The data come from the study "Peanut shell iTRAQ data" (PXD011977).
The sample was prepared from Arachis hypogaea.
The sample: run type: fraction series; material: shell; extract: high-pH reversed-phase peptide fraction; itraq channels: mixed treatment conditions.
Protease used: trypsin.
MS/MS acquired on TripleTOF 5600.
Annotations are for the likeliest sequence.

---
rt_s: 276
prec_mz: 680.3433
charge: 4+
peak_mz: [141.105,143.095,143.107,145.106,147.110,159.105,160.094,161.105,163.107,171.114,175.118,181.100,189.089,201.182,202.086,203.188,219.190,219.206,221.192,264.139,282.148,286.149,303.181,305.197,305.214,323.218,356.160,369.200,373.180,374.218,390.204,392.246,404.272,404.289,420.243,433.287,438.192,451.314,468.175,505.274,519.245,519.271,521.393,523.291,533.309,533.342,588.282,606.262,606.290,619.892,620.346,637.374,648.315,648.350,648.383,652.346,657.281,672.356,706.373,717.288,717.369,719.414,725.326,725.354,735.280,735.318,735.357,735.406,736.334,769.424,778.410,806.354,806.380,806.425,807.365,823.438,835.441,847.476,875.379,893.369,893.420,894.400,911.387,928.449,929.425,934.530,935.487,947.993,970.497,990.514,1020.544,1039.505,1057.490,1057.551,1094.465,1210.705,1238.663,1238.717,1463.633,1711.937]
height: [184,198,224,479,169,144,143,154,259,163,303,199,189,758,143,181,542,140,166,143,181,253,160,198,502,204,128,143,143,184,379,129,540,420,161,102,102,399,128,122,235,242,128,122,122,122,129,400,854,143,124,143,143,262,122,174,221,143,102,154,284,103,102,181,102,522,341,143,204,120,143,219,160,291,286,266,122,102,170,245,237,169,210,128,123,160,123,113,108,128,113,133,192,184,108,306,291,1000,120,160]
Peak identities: b6 at 1238.72, y5 at 606.29, y6 at 735.32, tag ion at 305.21, b1 at 404.29, y3 at 390.20, y1 at 175.12, b5 at 806.43, b4-H2O at 717.37, b3 at 648.35, y2-NH3 at 286.15, y4 at 519.25, y7 at 806.35, y8-H2O at 875.38, y2 at 303.18, b11 at 1711.94, y3-NH3 at 373.18, y5-H2O at 588.28, a3 at 620.35, y14-NH3 at 1463.63, b9^2+ at 769.42, b13-H2O^2+ at 947.99, y10 at 1094.47, y8-H2O^2+ at 438.19, b11-H2O^2+ at 847.48
Peptide: (+304.21)-VEDSAK(+304.21)PTTSSNSAESESQR
Assignment confidence: confident, 99%
PTMs: an iTRAQ 8-plex tag on the N-terminus and an iTRAQ 8-plex tag on K6
Molecular formula: C96[13C]14H184N32[15N]2O45
Precursor error: -4.6 ppm
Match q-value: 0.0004
Neutral mass: 2717.344 Da
Stretches of unproven order: E2-D3, S4-A5, P7-T9, N12-S13